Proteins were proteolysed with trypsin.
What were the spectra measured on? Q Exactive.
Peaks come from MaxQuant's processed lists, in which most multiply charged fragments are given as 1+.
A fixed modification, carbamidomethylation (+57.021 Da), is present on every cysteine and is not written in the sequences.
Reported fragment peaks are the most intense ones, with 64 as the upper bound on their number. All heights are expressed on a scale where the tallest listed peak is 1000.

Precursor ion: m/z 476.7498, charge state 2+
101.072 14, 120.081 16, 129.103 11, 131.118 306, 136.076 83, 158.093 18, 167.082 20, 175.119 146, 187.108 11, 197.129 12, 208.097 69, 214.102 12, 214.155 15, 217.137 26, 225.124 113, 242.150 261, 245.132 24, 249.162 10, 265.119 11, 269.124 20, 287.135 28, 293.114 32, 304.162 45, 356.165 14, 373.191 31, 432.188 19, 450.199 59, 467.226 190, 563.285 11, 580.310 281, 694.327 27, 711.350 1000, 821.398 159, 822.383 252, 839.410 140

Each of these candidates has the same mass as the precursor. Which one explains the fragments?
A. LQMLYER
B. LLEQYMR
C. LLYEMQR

A - LQMLYER. Number of matched b and y ions: 8 for A, 2 for B and 2 for C.

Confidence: very high
Assigned peaks: {"Q immonium": 101.072, "Y immonium": 136.076, "y1-NH3": 158.093, "y1": 175.119, "a2": 214.155, "int(ML-CO)": 217.137, "b2-NH3": 225.124, "b2": 242.150, "int(ML)": 245.132, "int(YE-CO)": 265.119, "y2-NH3": 287.135, "int(YE)": 293.114, "y2": 304.162, "b3-NH3": 356.165, "b3": 373.191, "y3-NH3": 450.199, "y3": 467.226, "y4-NH3": 563.285, "y4": 580.310, "y5-NH3": 694.327, "y5": 711.350, "y6-H2O": 821.398, "y6-NH3": 822.383, "y6": 839.410}